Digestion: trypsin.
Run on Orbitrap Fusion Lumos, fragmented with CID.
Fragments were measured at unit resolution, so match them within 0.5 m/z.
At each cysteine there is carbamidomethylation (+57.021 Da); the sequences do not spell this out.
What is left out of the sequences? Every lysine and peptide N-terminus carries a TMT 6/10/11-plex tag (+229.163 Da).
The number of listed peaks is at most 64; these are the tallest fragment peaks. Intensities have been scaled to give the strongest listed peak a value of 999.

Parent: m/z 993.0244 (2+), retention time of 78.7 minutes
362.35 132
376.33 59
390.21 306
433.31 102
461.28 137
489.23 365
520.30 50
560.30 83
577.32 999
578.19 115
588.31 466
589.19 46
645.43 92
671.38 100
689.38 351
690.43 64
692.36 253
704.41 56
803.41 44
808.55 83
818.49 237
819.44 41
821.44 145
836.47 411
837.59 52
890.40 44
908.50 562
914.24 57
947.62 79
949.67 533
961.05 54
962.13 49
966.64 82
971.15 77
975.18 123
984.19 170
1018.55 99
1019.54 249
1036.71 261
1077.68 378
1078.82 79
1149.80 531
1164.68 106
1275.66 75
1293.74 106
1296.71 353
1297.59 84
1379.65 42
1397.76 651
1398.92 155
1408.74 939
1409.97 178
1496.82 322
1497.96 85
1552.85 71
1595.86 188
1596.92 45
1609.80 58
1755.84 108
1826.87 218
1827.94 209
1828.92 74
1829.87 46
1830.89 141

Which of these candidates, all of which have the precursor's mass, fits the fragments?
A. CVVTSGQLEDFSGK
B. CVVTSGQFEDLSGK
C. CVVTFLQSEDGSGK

Choice C, CVVTFLQSEDGSGK. Ion types: b and y; matched: 14 for A, 14 for B and 25 for C.

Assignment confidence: near certain
Fragment annotation:
mz,ion
362.35,a1
376.33,y1
390.21,b1
433.31,y2
461.28,a2
489.23,b2
520.30,y3
560.30,a3 or y4-17
577.32,y4
578.19,y4 13C
588.31,b3
589.19,b3 13C
671.38,b4-18
689.38,b4
692.36,y5
803.41,y6-18
808.55,a5
818.49,b5-18
821.44,y6
836.47,b5
837.59,b5 13C
890.40,y7-18
908.50,y7
949.67,b6
984.19,precursor-18^2
1018.55,y8-18
1019.54,y8-17
1036.71,y8
1077.68,b7
1078.82,b7 13C
1149.80,y9
1164.68,b8
1275.66,b9-18
1293.74,b9
1296.71,y10
1297.59,y10 13C
1379.65,y11-18
1397.76,y11
1398.92,y11 13C
1408.74,b10
1496.82,y12
1497.96,y12 13C
1552.85,b12
1595.86,y13
1596.92,y13 13C
1609.80,b13